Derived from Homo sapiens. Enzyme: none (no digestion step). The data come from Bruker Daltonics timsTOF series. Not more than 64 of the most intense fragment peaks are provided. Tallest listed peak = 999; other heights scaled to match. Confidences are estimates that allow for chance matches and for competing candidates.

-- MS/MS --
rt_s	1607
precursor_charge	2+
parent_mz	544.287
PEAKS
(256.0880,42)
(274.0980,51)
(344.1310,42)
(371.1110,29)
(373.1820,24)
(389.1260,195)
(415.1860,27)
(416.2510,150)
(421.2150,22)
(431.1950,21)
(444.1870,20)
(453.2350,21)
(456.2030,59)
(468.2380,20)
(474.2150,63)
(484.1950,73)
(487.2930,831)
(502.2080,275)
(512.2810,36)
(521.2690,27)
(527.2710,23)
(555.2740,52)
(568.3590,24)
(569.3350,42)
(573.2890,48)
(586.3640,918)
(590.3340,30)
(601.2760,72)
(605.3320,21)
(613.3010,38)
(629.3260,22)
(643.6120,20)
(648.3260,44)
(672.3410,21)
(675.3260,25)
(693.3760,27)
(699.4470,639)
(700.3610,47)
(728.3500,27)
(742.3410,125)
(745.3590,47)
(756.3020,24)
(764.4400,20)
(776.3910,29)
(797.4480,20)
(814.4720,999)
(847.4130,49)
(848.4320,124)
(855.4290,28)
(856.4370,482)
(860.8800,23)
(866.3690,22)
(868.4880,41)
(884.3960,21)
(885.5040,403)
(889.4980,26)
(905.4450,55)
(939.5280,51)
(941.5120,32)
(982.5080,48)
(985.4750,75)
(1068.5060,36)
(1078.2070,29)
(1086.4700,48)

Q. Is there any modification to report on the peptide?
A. Negative.

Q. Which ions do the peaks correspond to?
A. y3+ +QLR (416.2510), y4+ +A (487.2930), y5+ +V (586.3640), y6+ +L (699.4470), y7+ +D (814.4720), y8+ +A (885.5040), b3+ +DSA (274.0980), b4+ +D (389.1260), b5+ +L (502.2080), b6+ +V (601.2760), y5-NH3+ (569.3350), y7-NH3+ (797.4480), y8-NH3+ (868.4880), b3-H2O+ (256.0880), b4-H2O+ (371.1110), b5-H2O+ (484.1950), a5+ (474.2150), a6+ (573.2890)

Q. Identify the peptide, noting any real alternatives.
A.
* DSADLVAQLR (99%)
Probable second peptide in the scan: TELERAFGY, 2+, precursor 543.26. Ions: y5+ (613.3010), b5+ (629.3260), b6+ (700.3610), y6+ (742.3410), b7+ (847.4130), y7+ (855.4290)